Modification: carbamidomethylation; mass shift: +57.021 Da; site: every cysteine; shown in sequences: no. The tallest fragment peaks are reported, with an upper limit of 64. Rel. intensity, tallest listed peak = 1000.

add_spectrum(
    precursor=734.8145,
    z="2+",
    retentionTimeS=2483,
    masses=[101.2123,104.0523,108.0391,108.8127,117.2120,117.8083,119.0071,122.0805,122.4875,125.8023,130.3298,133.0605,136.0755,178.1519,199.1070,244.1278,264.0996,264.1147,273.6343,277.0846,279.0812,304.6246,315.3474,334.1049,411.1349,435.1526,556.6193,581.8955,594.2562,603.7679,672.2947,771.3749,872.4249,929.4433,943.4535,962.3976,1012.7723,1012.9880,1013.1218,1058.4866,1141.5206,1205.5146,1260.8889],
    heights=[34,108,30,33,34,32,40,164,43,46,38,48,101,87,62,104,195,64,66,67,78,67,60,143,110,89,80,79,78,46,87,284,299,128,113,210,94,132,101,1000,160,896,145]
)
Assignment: SGVYQHVTGEM[+15.9949]MGG, probability 0.98
Bond coverage: 7 of 13; Stretches of unproven order: S1-V3, Y4-V7
Annotated peaks:
m/z 1058.4866: b10
m/z 1205.5146: b11
m/z 872.4249: b8
m/z 771.3749: b7
m/z 264.0996: y3
m/z 1141.5206: b11-CH4SO
m/z 334.1049: internal-GEM[+15.9949]
m/z 929.4433: b9
m/z 411.1349: y4
m/z 104.0523: M immonium
m/z 244.1278: b3
m/z 136.0755: Y immonium
m/z 435.1526: internal-TGEM[+15.9949]
m/z 594.2562: b11-H2O²⁺
m/z 279.0812: internal-M[+15.9949]M
m/z 277.0846: internal-EM[+15.9949]
m/z 133.0605: y2

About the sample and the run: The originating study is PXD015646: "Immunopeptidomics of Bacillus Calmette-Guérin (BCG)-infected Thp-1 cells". Sample details: organism: Homo sapiens infected with Mycobacterium bovis BCG; strain: THP-1; material: macrophage-like cells (PMA-differentiated); treatment: infection with BCG-GFP; extract: HLA class I-bound peptides (W6/32 immunoprecipitation); fraction: pooled odd HPLC fractions. Protease: none. Which instrument? Orbitrap Fusion Lumos.